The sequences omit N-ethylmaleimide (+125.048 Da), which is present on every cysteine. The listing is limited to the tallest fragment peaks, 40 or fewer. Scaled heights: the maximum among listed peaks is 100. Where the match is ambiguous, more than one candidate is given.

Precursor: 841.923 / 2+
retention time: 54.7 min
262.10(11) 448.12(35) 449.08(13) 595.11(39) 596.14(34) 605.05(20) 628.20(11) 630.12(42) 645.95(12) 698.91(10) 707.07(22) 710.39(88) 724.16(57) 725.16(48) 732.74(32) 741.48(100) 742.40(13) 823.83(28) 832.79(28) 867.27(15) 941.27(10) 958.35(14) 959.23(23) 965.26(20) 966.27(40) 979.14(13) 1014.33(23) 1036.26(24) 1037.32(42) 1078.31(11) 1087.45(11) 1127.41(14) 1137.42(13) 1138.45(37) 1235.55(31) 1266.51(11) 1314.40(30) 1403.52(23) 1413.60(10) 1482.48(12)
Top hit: VAVVGNEFYVNGTEGK (0.90)
Modifications: none | Intensity explained: 16% | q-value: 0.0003 | Neutral mass: 1681.831 Da | Stretches of unproven order: V1-V3, G5-E7, N11-K16
What each peak is:
- 605.05: y6+
- 707.07: y13++
- 832.79: precursor-H2O++
- 867.27: y8+
- 979.14: b9+
- 1014.33: y9+
- 1078.31: b10+
- 1314.40: y12+
- 1413.60: y13+

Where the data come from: Peptides were generated by digestion with trypsin. Fragment spectra were generated by CID and measured on Orbitrap Fusion Lumos. The fragment scans are low resolution (about ±0.5 m/z).